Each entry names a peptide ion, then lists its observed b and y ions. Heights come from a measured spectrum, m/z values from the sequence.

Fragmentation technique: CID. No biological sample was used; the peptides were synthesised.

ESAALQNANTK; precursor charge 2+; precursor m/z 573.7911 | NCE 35
217.082 | 10 b2
248.160 | 130 y2
288.119 | 40 b3
338.175 | 20 y6 2+
359.156 | 100 b4
362.203 | 220 y3
394.717 | 90 y7 2+
430.235 | 90 y8 2+
433.241 | 180 y4
465.754 | 130 y9 2+
472.240 | 150 b5
509.270 | 210 y10 2+
547.283 | 869 y5
600.299 | 80 b6
675.342 | 999 y6
714.342 | 30 b7
785.379 | 40 b8
788.426 | 619 y7
859.463 | 170 y8
899.422 | 40 b9
930.500 | 80 y9
1000.469 | 80 b10
1017.532 | 10 y10

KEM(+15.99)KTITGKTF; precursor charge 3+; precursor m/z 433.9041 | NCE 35
129.576 | 157 b2 2+
166.086 | 180 y1
203.094 | 11 b3 2+
226.629 | 45 y4 2+
258.145 | 34 b2
267.134 | 180 y2
277.153 | 135 y5 2+
317.665 | 56 b5 2+
333.695 | 202 y6 2+
374.207 | 202 b6 2+
384.219 | 67 y7 2+
395.229 | 146 y3
405.180 | 90 b3
448.266 | 22 y8 2+
452.250 | 382 y4
453.242 | 101 b8 2+
517.289 | 898 b9 2+
521.784 | 258 y9 2+
533.275 | 831 b4
553.298 | 999 y5
567.813 | 202 b10 2+
586.305 | 505 y10 2+
634.323 | 45 b5
666.382 | 202 y6
747.407 | 22 b6
767.430 | 56 y7
905.476 | 45 b8

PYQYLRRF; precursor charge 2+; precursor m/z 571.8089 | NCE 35
166.086 | 30 y1
261.123 | 500 b2
296.190 | 20 y4 2+
322.187 | 200 y2
377.722 | 110 y5 2+
389.182 | 340 b3
411.219 | 60 b6 2+
441.751 | 150 y6 2+
478.288 | 70 y3
489.269 | 999 b7 2+
523.283 | 130 y7 2+
552.245 | 180 b4
591.373 | 20 y4
665.329 | 40 b5
754.436 | 60 y5
821.430 | 200 b6
882.494 | 40 y6
977.532 | 30 b7

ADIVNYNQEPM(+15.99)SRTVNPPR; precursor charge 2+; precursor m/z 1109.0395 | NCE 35
369.224 | 45 y3
683.383 | 45 y6
714.357 | 23 y12 2+
852.910 | 23 y14 2+
1016.007 | 999 y17 2+
1047.474 | 68 b9
1170.605 | 68 y10
1848.854 | 45 b16

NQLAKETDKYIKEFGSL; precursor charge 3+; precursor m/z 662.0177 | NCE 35
219.134 | 20 y2
243.109 | 120 b2
276.155 | 20 y3
356.193 | 120 b3
423.224 | 20 y4
427.230 | 40 b4
478.758 | 40 y8 2+
514.772 | 40 b9 2+
542.805 | 150 y9 2+
552.266 | 30 y5
555.325 | 10 b5
596.304 | 170 b10 2+
600.319 | 60 y10 2+
650.843 | 280 y11 2+
652.846 | 50 b11 2+
680.361 | 220 y6
684.367 | 60 b6
715.364 | 70 y12 2+
716.893 | 40 b12 2+
779.412 | 130 y13 2+
781.415 | 60 b13 2+
785.415 | 20 b7
793.445 | 260 y7
814.930 | 529 y14 2+
854.949 | 140 b14 2+
871.472 | 999 y15 2+
883.460 | 200 b15 2+
900.442 | 160 b8
926.976 | 330 b16 2+
935.501 | 20 y16 2+
956.509 | 280 y8
1028.537 | 50 b9
1084.604 | 40 y9
1304.684 | 10 b11

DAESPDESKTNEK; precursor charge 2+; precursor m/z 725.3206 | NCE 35
276.155 | 70 y2
316.114 | 90 b3
353.690 | 20 y6 2+
390.198 | 60 y3
403.146 | 110 b4
418.211 | 20 y7 2+
475.725 | 220 y8 2+
480.201 | 20 b9 2+
491.246 | 170 y4
524.251 | 260 y9 2+
530.725 | 70 b10 2+
567.767 | 829 y10 2+
587.747 | 120 b11 2+
615.226 | 80 b6
619.341 | 90 y5
632.289 | 290 y11 2+
652.268 | 280 b12 2+
667.807 | 999 y12 2+
706.373 | 270 y6
744.268 | 50 b7
831.300 | 30 b8
835.416 | 110 y7
950.443 | 90 y8
959.395 | 90 b9
1047.495 | 689 y9
1060.443 | 70 b10
1134.527 | 240 y10
1174.486 | 90 b11
1263.570 | 10 y11
1303.528 | 80 b12

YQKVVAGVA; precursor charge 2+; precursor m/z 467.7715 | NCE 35
189.123 | 30 y2
246.145 | 30 y3
292.129 | 240 b2
317.182 | 60 y4
373.713 | 150 b7 2+
386.240 | 10 y8 2+
416.250 | 20 y5
420.224 | 60 b3
423.248 | 999 b8 2+
515.319 | 30 y6
519.293 | 60 b4
618.361 | 160 b5
643.414 | 400 y7
689.398 | 110 b6
746.420 | 290 b7
771.472 | 20 y8
845.488 | 50 b8

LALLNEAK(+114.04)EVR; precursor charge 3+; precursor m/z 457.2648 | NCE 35
175.119 | 40 y1
185.128 | 240 b2
274.187 | 90 y2
298.213 | 60 b3
323.188 | 60 y4 2+
358.706 | 70 y5 2+
403.230 | 80 y3
411.297 | 20 b4
423.227 | 20 y6 2+
480.249 | 230 y7 2+
484.282 | 10 b8 2+
536.791 | 470 y8 2+
548.803 | 10 b9 2+
593.333 | 999 y9 2+
628.852 | 619 y10 2+
645.368 | 70 y4
654.382 | 30 b6
716.405 | 40 y5
845.448 | 20 y6
959.490 | 30 y7

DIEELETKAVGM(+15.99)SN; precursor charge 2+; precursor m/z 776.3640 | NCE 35
220.093 | 20 y2
358.161 | 10 b3
367.128 | 40 y3
424.150 | 290 y4
487.203 | 30 b4
523.218 | 120 y5
564.793 | 20 b10 2+
593.304 | 20 b11 2+
594.255 | 90 y6
597.787 | 30 y11 2+
600.288 | 50 b5
662.308 | 110 y12 2+
666.821 | 120 b12 2+
710.337 | 250 b13 2+
718.851 | 430 y13 2+
722.350 | 90 y7
729.330 | 80 b6
823.398 | 90 y8
830.378 | 80 b7
952.440 | 90 y9
958.473 | 80 b8
1029.510 | 160 b9
1065.525 | 40 y10
1128.578 | 999 b10
1185.600 | 80 b11
1194.567 | 20 y11
1332.635 | 170 b12
1419.667 | 10 b13

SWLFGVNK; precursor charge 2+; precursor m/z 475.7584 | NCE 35
261.156 | 30 y2
274.119 | 629 b2
360.224 | 10 y3
387.203 | 200 b3
417.246 | 140 y4
432.242 | 20 y7 2+
534.271 | 50 b4
564.314 | 500 y5
677.398 | 999 y6
690.361 | 40 b6
804.404 | 10 b7

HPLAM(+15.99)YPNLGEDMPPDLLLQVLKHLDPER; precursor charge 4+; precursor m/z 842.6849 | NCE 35
401.214 | 40 y3
470.721 | 20 b8 2+
516.241 | 10 y4
527.263 | 140 b9 2+
555.774 | 70 b10 2+
566.276 | 30 b5
620.295 | 70 b11 2+
628.363 | 300 y16 3+
629.325 | 50 y5
672.043 | 60 y17 3+
677.808 | 190 b12 2+
729.339 | 130 b6
743.329 | 110 b13 2+
753.400 | 30 y19 3+
766.384 | 40 y6
772.407 | 50 y20 3+
787.475 | 20 y13 2+
810.102 | 70 y21 3+
826.392 | 20 b7
880.467 | 80 y23 3+
893.515 | 90 y15 2+
894.479 | 50 y7
934.821 | 30 y24 3+
940.435 | 100 b8
942.041 | 999 y16 2+
983.833 | 10 y25 3+
989.842 | 20 b26 3+
1007.563 | 160 y8
1010.979 | 20 b18 2+
1022.193 | 10 b27 3+
1045.207 | 40 y27 3+
1053.519 | 70 b9
1065.075 | 250 y18 2+
1067.521 | 20 b19 2+
1077.558 | 20 y28 3+
1106.632 | 10 y9
1110.540 | 20 b10
1129.596 | 90 y19 2+
1131.550 | 10 b20 2+
1158.107 | 310 y20 2+
1214.649 | 20 y21 2+
1354.610 | 20 b12
1485.650 | 20 b13

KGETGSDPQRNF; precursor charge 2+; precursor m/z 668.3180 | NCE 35
280.129 | 10 y2
315.166 | 30 b3
416.214 | 10 b4
436.230 | 30 y3
473.235 | 20 b5
511.239 | 30 y9 2+
528.757 | 90 b10 2+
560.267 | 80 b6
575.760 | 20 y10 2+
585.779 | 410 b11 2+
604.271 | 40 y11 2+
661.342 | 999 y5
675.294 | 380 b7
776.369 | 30 y6
863.401 | 30 y7
900.406 | 20 b9
920.422 | 90 y8
1021.470 | 60 y9
1150.512 | 20 y10
1207.534 | 110 y11